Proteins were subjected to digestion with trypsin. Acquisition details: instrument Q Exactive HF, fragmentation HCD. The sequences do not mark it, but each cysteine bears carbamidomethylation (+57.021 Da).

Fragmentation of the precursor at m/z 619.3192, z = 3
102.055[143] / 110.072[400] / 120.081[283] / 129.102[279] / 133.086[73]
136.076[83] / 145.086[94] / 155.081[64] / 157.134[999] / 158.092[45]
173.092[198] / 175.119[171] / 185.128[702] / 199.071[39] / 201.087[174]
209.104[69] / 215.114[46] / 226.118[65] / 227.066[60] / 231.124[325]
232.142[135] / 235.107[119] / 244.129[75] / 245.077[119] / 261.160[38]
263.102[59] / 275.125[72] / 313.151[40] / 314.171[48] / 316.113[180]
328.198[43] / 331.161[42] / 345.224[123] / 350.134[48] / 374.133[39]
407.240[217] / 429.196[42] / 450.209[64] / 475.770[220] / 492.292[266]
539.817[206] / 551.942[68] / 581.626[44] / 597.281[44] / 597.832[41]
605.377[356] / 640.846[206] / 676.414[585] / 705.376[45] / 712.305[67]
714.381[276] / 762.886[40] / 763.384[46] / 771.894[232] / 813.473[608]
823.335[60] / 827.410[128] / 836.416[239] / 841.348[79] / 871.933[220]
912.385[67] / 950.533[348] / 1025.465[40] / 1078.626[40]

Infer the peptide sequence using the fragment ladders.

From precursor m/z 619.3192 and charge 3+, the neutral mass comes to 1854.936 Da.

y series, C-terminal residue first, counted from water plus a proton (19.018):
y1 175.119: +156.101 = R
y2 232.142: +57.023 = G
y3 345.224: +113.082 = L/I
y4 492.292: +147.068 = F
y5 605.377: +113.085 = L/I
y6 676.414: +71.037 = A
y7 813.473: +137.059 = H
y8 950.533: +137.060 = H
y9 1078.626: +128.093 = K
From the final y ion to the whole peptide (MH+): 777.32 = a gap that this step does not resolve

b series from the N-terminal end, starting value H+ (1.007):
b2 185.128: +184.121 = a mass that would fit A + L/I
b3 314.171: +129.043 = E
b4 429.196: +115.025 = D

From b 429.196, y 1078.626 and the neutral mass: 349.13 = a mass that would fit W + Y

The steps fix {184.121}ED{349.13}KHHALFLGR, where a mass stands for residues that they leave open. Read L as L or I.

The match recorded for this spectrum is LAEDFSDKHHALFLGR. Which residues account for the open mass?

184.121: LA, 184.121 by calculation
349.13: FSD, 349.127 by calculation
Total: 1854.938 Da calculated, 1854.936 Da from the precursor.

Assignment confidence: 0.99
Peak labels: {"102.055": "immonium E", "110.072": "immonium H", "120.081": "immonium F", "157.134": "a2", "158.092": "y1-NH3", "173.092": "int. AE-CO", "175.119": "y1", "185.128": "b2", "201.087": "int. AE", "209.104": "int. HA", "215.114": "y2-NH3", "227.066": "int. ED-H2O", "232.142": "y2", "235.107": "int. FS", "244.129": "int. DK", "245.077": "int. ED", "261.160": "int. LF", "263.102": "int. DF", "275.125": "int. HH", "313.151": "int. SDK-H2O", "314.171": "b3", "316.113": "int. AED", "328.198": "y3-NH3", "331.161": "int. SDK", "345.224": "y3", "350.134": "int. DFS", "407.240": "y7++", "429.196": "b4", "475.770": "y8++", "492.292": "y4", "539.817": "y9++", "581.626": "y15+++", "605.377": "y5", "640.846": "y11++", "676.414": "y6", "705.376": "y12-H2O++", "714.381": "y12++", "762.886": "y13-H2O++", "763.384": "y13-NH3++", "771.894": "y13++", "813.473": "y7", "827.410": "y14-H2O++", "836.416": "y14++", "871.933": "y15++", "950.533": "y8", "1025.465": "b9-H2O", "1078.626": "y9"}